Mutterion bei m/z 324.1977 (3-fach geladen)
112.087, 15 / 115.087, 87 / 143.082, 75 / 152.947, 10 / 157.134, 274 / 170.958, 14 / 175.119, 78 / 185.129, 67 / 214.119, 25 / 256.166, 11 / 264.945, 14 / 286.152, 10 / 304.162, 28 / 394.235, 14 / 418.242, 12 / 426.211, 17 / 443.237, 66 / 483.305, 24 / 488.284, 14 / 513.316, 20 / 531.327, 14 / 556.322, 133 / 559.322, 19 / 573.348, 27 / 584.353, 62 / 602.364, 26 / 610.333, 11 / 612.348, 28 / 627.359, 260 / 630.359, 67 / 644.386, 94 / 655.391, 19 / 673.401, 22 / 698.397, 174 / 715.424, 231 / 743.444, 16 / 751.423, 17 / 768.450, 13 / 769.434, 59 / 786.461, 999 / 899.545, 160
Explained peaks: 175.12 y1, 304.16 y2, 573.35 y4, 644.39 y5, 715.42 y6, 786.46 y7, 899.55 y8, 185.13 b2, 256.17 b3, 286.15 y2-H2O, 443.24 y3-NH3, 556.32 y4-NH3, 627.36 y5-NH3, 698.40 y6-NH3, 768.45 y7-H2O, 769.43 y7-NH3, 157.13 a2, 115.09 int. AA-CO, 143.08 int. AA, 214.12 int. AAA, 112.09 imm(R-NH3)
Peptide call: ALAAALRER, near certain
Error: -0.7 ppm | Share of listed intensity explained: 87% | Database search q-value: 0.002 | Source protein: 2'-5'-oligoadenylate synthase 3 (OAS3, Q9Y6K5) | Residues: 35-43 | Taxon: Homo sapiens | Measured neutral mass: 969.571 Da

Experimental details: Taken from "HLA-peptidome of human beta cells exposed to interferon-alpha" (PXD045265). The material is from Homo sapiens. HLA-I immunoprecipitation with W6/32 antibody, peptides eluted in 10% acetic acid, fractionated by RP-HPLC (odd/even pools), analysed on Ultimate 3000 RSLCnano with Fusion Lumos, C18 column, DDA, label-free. Sample details: strain: ECN90 beta-cell line; material: pancreatic beta cells; treatment: interferon-alpha; fraction: even HPLC fractions pool. Proteolytic digestion was not part of the sample preparation.